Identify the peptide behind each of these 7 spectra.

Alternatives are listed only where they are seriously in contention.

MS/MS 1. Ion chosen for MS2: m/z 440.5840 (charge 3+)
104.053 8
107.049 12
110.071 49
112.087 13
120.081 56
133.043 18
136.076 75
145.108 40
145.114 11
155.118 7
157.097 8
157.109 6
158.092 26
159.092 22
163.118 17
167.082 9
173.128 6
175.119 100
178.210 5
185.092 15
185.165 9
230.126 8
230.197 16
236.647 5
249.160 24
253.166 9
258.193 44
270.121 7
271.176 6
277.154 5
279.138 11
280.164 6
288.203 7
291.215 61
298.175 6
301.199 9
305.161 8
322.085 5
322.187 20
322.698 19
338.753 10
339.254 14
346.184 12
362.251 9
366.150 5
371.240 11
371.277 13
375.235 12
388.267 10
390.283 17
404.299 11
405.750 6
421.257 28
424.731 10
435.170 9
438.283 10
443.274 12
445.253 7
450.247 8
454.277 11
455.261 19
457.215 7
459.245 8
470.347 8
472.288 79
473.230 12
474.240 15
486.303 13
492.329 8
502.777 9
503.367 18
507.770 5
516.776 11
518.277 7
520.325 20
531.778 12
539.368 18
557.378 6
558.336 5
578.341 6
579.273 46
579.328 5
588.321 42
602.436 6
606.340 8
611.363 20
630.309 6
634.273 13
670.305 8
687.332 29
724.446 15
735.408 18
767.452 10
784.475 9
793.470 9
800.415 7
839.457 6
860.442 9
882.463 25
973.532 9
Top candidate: [+144.1021]-LYVIGGNHFR (0.99)
Precursor mass error: +2.6 ppm
Fragment ions: 110.071 (Imm-H); 112.087 (Imm-R-NH3); 120.081 (Imm-F); 136.076 (Imm-Y); 145.108 (tag ion); 157.109 (y1-H2O); 158.092 (y1-NH3); 175.119 (y1); 230.126 (y3++); 230.197 (a1); 258.193 (b1); 305.161 (y2-NH3); 322.187 (y2); 366.150 (int(GGNH)); 421.257 (b2); 450.247 (y8++); 459.245 (y3); 492.329 (a3); 520.325 (b3); 531.778 (y9++); 630.309 (y5); 670.305 (y6-NH3); 687.332 (y6); 800.415 (y7); 882.463 (y8-NH3)

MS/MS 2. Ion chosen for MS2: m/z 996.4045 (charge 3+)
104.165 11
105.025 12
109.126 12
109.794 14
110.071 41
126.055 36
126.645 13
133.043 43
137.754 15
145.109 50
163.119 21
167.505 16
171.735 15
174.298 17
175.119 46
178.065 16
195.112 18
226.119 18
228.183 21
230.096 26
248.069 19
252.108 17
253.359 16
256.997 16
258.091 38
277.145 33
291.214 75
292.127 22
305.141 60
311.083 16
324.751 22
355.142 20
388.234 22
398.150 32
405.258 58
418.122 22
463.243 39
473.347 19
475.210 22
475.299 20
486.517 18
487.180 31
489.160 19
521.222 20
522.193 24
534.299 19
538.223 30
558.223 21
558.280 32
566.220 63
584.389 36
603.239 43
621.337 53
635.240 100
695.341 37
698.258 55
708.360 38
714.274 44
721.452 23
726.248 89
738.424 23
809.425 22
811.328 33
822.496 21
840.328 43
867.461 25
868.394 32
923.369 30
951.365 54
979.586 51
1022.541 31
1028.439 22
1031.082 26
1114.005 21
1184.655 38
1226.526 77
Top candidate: [+144.1021]-C[+57.0215]TC[+57.0215]C[+57.0215]PQPPPC[+57.0215]C[+57.0215]AQPTC[+57.0215]C[+57.0215]SSENK[+144.1021] (0.99)
Precursor mass error: +1.5 ppm
From protein: Sperm mitochondrial-associated cysteine-rich protein (Smcp, P15265)
Fragment ions: 133.043 (Imm-C(cam)); 145.109 (tag ion); 277.145 (a1); 291.214 (y1); 305.141 (b1); 355.142 (int(PPC[+57.0215])); 388.234 (y2-NH3); 405.258 (y2); 418.122 (int(C[+57.0215]C[+57.0215]P)); 489.160 (int(PC[+57.0215]C[+57.0215]A)); 534.299 (y3); 538.223 (a3); 566.220 (b3); 621.337 (y4); 698.258 (a4); 708.360 (y5); 714.274 (int(PPC[+57.0215]C[+57.0215]AQ)); 726.248 (b4); 868.394 (y6); 923.369 (a6); 951.365 (b6); 1028.439 (y7); 1226.526 (y9)

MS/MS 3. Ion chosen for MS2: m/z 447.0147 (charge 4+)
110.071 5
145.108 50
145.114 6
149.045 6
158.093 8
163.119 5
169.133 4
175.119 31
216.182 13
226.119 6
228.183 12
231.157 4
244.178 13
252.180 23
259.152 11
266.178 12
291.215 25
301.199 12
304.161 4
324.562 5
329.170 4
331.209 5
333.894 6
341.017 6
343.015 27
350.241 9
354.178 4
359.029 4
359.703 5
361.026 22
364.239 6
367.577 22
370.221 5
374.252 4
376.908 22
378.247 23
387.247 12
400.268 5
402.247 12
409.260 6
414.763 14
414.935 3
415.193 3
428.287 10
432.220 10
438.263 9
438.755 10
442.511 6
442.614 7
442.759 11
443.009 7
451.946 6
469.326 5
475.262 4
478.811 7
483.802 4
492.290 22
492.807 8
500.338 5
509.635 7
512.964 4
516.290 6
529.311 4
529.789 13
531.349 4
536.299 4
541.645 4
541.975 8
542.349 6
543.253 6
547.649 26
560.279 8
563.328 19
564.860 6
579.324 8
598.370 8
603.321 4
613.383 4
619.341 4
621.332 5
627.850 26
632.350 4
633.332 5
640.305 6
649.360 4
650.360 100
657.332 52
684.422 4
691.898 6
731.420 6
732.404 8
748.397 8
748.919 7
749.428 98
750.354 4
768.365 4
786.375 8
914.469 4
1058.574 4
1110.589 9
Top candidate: [+144.1021]-NK[+144.1021]PVK[+144.1021]EPQQER (0.99)
Precursor mass error: +1.5 ppm
From protein: Acrosin (Acr, P23578)
Fragment ions: 145.108 (tag ion); 158.093 (y1-NH3); 175.119 (y1); 231.157 (a1); 259.152 (b1); 266.178 (b2++); 304.161 (y2); 329.170 (y5++); 333.894 (b5+++); 354.178 (int(PQQ)); 364.239 (b4++); 376.908 (b6+++); 409.260 (b7+++); 415.193 (y3-NH3); 432.220 (y3); 442.511 (prec-H2O++++); 442.759 (prec-NH3++++); 443.009 (prec-NH3++++ isotope); 451.946 (b8+++); 469.326 (int(K[+144.1021]PV)); 500.338 (b5++); 509.635 (y10+++); 529.789 (y7++); 531.349 (b2); 543.253 (y4-NH3); 560.279 (y4); 564.860 (b6++); 579.324 (y8++); 598.370 (int(PVK[+144.1021]E)); 613.383 (b7++); 619.341 (y9-NH3++); 627.850 (y9++); 640.305 (y5-NH3); 657.332 (y5); 768.365 (y6-H2O); 786.375 (y6); 1058.574 (y7)

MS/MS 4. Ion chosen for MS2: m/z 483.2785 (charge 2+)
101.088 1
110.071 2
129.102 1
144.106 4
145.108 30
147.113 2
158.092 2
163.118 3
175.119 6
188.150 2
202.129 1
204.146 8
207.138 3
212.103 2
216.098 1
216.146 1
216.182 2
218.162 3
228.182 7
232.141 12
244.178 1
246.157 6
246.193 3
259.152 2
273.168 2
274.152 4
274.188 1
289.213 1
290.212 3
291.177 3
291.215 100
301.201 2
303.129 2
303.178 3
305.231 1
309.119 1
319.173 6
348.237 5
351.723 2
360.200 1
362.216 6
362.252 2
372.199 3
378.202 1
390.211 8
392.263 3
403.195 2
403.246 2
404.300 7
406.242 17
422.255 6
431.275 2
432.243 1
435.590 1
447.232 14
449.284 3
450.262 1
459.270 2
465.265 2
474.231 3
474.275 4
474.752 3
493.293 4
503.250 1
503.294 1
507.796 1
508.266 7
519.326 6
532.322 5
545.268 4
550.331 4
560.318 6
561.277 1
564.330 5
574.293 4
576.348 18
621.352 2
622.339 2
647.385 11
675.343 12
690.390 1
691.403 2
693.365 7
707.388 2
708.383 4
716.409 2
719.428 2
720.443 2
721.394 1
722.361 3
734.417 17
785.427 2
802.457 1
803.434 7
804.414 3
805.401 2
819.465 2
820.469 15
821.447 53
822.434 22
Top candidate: [+144.1021]-SSAGLDK[+144.1021] (0.99)
Precursor mass error: -0.9 ppm
From protein: Inositol-3-phosphate synthase 1 (Isyna1, Q9JHU9)
Fragment ions: 145.108 (tag ion); 204.146 (a1); 216.098 (int(SAG)); 232.141 (b1); 274.188 (y1-NH3); 291.177 (a2); 291.215 (y1); 319.173 (b2); 362.216 (a3); 372.199 (b3-H2O); 390.211 (b3); 406.242 (y2); 447.232 (b4); 474.275 (prec-H2O++); 519.326 (y3); 532.322 (a5); 560.318 (b5); 576.348 (y4); 647.385 (y5); 675.343 (b6); 716.409 (y6-H2O); 734.417 (y6)

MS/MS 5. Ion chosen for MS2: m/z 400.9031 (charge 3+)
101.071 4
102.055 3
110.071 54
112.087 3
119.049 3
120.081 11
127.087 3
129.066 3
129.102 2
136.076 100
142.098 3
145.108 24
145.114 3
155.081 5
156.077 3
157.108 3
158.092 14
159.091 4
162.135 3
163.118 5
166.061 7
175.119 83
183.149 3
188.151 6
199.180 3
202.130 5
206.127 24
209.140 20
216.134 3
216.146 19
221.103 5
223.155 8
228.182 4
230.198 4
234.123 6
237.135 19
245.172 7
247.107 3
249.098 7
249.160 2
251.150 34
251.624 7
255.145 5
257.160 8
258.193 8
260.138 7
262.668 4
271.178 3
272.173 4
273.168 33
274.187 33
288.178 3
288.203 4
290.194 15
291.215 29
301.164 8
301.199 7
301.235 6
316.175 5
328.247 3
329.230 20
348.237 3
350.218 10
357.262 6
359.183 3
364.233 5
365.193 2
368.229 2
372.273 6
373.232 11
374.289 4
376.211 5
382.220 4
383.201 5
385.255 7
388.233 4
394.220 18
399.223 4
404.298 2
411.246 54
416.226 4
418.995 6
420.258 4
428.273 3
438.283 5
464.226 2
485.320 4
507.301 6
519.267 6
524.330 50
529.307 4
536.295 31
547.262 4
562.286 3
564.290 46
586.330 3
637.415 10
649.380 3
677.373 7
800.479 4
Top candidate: [+144.1021]-QQYILHVR (0.99)
Precursor mass error: -1.8 ppm
From protein: Cadherin-1 (Cdh1, P09803)
Fragment ions: 101.071 (Imm-Q); 110.071 (Imm-H); 112.087 (Imm-R-NH3); 136.076 (Imm-Y); 145.108 (tag ion); 157.108 (y1-H2O); 158.092 (y1-NH3); 175.119 (y1); 206.127 (y3++); 209.140 (int(HV-CO)); 223.155 (int(LH-CO)); 237.135 (int(HV)); 245.172 (a1); 251.150 (int(LH)); 257.160 (y2-NH3); 262.668 (y4++); 273.168 (b1); 274.187 (y2); 350.218 (int(LHV)); 364.233 (int(ILH)); 373.232 (a2); 394.220 (y3-NH3); 411.246 (y3); 507.301 (y4-NH3); 524.330 (y4); 536.295 (a3); 547.262 (b3-NH3); 564.290 (b3); 637.415 (y5); 649.380 (a4); 677.373 (b4); 800.479 (y6)

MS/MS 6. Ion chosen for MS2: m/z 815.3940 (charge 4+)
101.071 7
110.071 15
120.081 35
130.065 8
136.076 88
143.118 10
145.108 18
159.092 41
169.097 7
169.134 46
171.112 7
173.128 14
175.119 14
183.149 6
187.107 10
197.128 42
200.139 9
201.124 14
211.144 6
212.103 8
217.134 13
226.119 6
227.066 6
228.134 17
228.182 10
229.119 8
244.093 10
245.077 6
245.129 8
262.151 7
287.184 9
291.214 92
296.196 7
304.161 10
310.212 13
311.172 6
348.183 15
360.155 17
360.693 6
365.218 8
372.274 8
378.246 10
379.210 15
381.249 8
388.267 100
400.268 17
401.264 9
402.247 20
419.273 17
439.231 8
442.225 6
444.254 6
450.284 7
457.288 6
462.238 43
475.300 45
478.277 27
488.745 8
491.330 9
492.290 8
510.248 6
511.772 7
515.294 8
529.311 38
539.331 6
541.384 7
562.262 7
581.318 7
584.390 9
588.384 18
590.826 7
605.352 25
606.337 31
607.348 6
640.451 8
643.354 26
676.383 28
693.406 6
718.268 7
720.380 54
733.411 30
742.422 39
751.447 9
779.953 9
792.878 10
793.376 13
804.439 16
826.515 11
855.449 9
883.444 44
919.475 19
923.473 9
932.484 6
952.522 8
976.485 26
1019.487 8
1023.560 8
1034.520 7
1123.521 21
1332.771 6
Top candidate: [+144.1021]-SFVQNYPVVSIEDPFDQDDWGAWQK[+144.1021] (0.99)
Precursor mass error: -2.5 ppm
From protein: Alpha-enolase (Eno1, P17182)
Fragment ions: 101.071 (Imm-Q); 120.081 (Imm-F); 136.076 (Imm-Y); 145.108 (tag ion); 159.092 (Imm-W); 291.214 (y1); 296.196 (int(PVV)); 360.155 (int(DPF)); 379.210 (b2); 401.264 (y2-H2O); 402.247 (y2-NH3); 419.273 (y2); 450.284 (a3); 478.277 (b3); 605.352 (y3); 606.337 (b4); 676.383 (y4); 718.268 (int(PFDQDD)); 720.380 (b5); 733.411 (y5); 855.449 (a6); 883.444 (b6); 1034.520 (y7)

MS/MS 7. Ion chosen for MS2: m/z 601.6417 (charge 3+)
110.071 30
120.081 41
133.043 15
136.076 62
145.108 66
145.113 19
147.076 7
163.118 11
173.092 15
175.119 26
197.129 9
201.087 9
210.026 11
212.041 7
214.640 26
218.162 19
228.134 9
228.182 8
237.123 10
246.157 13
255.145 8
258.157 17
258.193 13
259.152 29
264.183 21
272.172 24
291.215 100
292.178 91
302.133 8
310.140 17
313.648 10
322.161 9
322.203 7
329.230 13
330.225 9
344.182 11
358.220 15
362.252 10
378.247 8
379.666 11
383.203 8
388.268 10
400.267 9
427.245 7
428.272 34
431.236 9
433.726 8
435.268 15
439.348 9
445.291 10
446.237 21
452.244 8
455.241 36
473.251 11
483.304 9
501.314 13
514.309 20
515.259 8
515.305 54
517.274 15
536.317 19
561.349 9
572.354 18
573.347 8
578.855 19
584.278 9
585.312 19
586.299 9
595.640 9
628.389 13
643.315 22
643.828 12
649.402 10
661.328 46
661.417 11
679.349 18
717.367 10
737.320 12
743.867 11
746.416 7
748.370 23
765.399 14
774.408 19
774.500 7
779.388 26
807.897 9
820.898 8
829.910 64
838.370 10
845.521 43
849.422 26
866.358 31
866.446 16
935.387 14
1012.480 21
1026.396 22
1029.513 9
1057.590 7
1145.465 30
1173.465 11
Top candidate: [+144.1021]-TAEASGLYTYSSRPR (0.99)
Precursor mass error: -2.7 ppm
Fragment ions: 136.076 (Imm-Y); 145.108 (tag ion); 175.119 (y1); 214.640 (y3++); 218.162 (a1); 246.157 (b1); 255.145 (y2-NH3); 258.157 (y4++); 272.172 (y2); 383.203 (y6++); 428.272 (y3); 433.726 (y7++); 446.237 (b3); 515.259 (y8++); 515.305 (y4); 517.274 (b4); 585.312 (y5-NH3); 586.299 (b5-H2O); 595.640 (prec-H2O+++); 643.315 (b6-H2O); 643.828 (y11++); 661.328 (b6); 679.349 (y12++); 743.867 (y13++); 746.416 (a7); 748.370 (y6-NH3); 765.399 (y6); 774.408 (b7); 779.388 (y14++); 849.422 (y7-NH3); 866.446 (y7); 1012.480 (y8-NH3); 1029.513 (y8)

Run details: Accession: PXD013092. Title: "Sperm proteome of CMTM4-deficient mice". The sample derives from Mus musculus. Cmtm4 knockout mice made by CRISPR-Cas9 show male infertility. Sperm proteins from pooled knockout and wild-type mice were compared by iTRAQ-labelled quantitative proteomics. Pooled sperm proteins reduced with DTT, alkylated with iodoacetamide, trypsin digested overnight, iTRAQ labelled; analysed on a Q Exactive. Conditions of this sample: material: sperm; itraq mix: Cmtm4 knockout and wild type. Protein cleavage by trypsin. Acquisition was done on Q Exactive.